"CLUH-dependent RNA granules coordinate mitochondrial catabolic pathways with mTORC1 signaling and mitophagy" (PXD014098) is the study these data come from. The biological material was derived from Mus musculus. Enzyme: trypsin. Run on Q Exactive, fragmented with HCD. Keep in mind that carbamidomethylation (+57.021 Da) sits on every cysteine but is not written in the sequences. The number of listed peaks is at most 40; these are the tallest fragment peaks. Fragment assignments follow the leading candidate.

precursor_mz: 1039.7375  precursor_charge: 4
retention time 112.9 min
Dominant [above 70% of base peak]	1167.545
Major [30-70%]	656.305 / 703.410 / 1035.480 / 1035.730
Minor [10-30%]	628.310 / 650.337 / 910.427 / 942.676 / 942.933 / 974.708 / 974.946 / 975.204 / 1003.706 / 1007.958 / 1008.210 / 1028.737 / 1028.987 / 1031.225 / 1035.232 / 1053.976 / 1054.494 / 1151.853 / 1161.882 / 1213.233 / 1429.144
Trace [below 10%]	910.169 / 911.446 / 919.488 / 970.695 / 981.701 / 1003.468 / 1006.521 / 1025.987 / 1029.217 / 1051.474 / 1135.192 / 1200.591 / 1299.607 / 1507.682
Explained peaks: 1167.545 y33 3+; 656.305 b5; 1035.480 precursor-NH3 4+; 1035.730 precursor-NH3 4+ isotope; 703.410 y6; 650.337 y12 2+; 1035.232 precursor-H2O 4+; 628.310 a5; 1151.853 b32 3+; 1213.233 y34 3+; 1429.144 b26 2+; 1200.591 y11; 1135.192 y32 3+; 1025.987 b19 2+; 1006.521 y9; 911.446 b16 2+; 919.488 y8
Plausible peptides:
1. FLEEHPGGEEVLREQAGGDATENFEDVGHSTDARELSK (probable)
Modified residues: none
Molecular formula: C175H267N51O67
Calculated monoisotopic mass: 4154.9053 Da
Error: +3.7 ppm
Bond coverage: 10 of 37
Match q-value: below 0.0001